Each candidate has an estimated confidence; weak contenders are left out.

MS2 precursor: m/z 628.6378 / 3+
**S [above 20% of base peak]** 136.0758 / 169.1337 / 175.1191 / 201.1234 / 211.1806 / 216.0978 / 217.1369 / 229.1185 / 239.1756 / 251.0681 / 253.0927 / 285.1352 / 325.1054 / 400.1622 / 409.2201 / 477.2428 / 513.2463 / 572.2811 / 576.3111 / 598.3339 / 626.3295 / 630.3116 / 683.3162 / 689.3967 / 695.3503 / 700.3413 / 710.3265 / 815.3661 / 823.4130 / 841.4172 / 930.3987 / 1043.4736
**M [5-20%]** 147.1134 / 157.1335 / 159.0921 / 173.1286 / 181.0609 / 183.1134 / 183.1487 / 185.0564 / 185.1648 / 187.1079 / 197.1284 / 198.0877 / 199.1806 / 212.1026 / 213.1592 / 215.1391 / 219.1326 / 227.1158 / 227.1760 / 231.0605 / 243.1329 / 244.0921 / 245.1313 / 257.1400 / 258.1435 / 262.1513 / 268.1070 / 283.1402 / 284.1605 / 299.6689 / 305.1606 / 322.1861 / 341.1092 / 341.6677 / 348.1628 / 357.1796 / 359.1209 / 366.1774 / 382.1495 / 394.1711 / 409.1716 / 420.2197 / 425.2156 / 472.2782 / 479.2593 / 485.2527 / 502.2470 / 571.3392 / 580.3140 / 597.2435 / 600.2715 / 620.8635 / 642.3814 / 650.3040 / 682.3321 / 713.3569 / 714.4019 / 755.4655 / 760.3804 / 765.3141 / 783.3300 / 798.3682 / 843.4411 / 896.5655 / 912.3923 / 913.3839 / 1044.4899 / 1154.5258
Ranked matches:
#1 FHDLLSQLDDQYSRF, 99%
Elemental formula: C85H122N22O27 | Monoisotopic mass: 1882.8850 Da | Precursor error: +3.5 ppm | Matched intensity: 58% | Protein: Signal transducer and activator of transcription 1-alpha/beta (STAT1, P42224) | Residues: 57-71 | Order not fixed by the main ion series: F1-H2, R14-F15
What each peak is:
- Imm-Y, 136.0758
- internal-LS-CO, 173.1286
- internal-LS-H2O, 183.1134
- internal-SQ-H2O, 198.0877
- internal-LL-CO, 199.1806
- internal-LS, 201.1234
- internal-SQ, 216.0978
- internal-LL, 227.1760
- internal-DL, 229.1185
- internal-DD, 231.0605
- internal-DQ, 244.0921
- internal-HD, 253.0927
- a(2), 257.1400
- b(2), 285.1352
- y(2)-NH3, 305.1606
- y(2), 322.1861
- y(5)-H2O++, 341.6677
- b(6)++, 357.1796
- internal-DDQ, 359.1209
- internal-HDL, 366.1774
- b(3)-H2O, 382.1495
- b(3), 400.1622
- y(3), 409.2201
- internal-HDLL, 479.2593
- a(4), 485.2527
- b(4), 513.2463
- y(4), 572.2811
- a(5), 598.3339
- b(5), 626.3295
- y(5)-H2O, 682.3321
- y(5)-NH3, 683.3162
- b(6)-H2O, 695.3503
- y(5), 700.3413
- b(6), 713.3569
- y(6), 815.3661
- b(7)-H2O, 823.4130
- b(7), 841.4172
- y(7)-H2O, 912.3923
- y(7)-NH3, 913.3839
- y(7), 930.3987
- y(8), 1043.4736
- y(9)-NH3, 1154.5258

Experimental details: Sample source (organism): Homo sapiens. The sample: material: colon mucosa biopsy (sigmoid); clinical group: ulcerative colitis (non-inflamed tissue); method: nanoLC C18, Q Exactive Plus, positive DDA, label-free. Fragmentation method: HCD.